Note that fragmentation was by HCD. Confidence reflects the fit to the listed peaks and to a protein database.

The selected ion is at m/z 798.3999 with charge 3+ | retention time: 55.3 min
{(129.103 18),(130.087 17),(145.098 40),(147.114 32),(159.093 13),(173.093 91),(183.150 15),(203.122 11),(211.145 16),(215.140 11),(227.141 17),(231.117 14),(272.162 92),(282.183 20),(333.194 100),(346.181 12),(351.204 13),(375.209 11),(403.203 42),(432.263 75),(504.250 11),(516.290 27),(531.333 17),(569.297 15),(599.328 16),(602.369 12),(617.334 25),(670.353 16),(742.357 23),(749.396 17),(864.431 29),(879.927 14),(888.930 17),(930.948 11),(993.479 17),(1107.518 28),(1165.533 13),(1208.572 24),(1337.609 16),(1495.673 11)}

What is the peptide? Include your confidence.
TAVMITPLASAETNEDM(ox)AVVWK - near certain

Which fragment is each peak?
129.103 y1-H2O, 130.087 y1-NH3, 145.098 a2, 147.114 y1, 159.093 imm W, 173.093 b2, 183.150 PL-CO internal, 203.122 VM-CO internal, 211.145 PL internal, 215.140 IT internal, 231.117 VM internal, 272.162 b3, 282.183 PLA internal, 333.194 y2, 346.181 MIT internal, 375.209 y6 2+, 403.203 b4, 432.263 y3, 516.290 b5, 531.333 y4, 569.297 PLASAE internal, 599.328 b6-H2O, 602.369 y5, 617.334 b6, 864.431 y7, 879.927 y16-H2O 2+, 888.930 y16 2+, 930.948 y17-NH3 2+, 993.479 y8, 1107.518 y9, 1208.572 y10, 1337.609 y11, 1495.673 y13

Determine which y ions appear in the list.
y1, y2, y3, y4, y5, y6, y7, y8, y9, y10, y11, y13 and y16.

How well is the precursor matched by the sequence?
Error +5.2 ppm vs. calculated m/z 798.3958.

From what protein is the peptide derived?
KN motif and ankyrin repeat domain-containing protein 4 (KANK4, Q5T7N3), residues 860 to 881.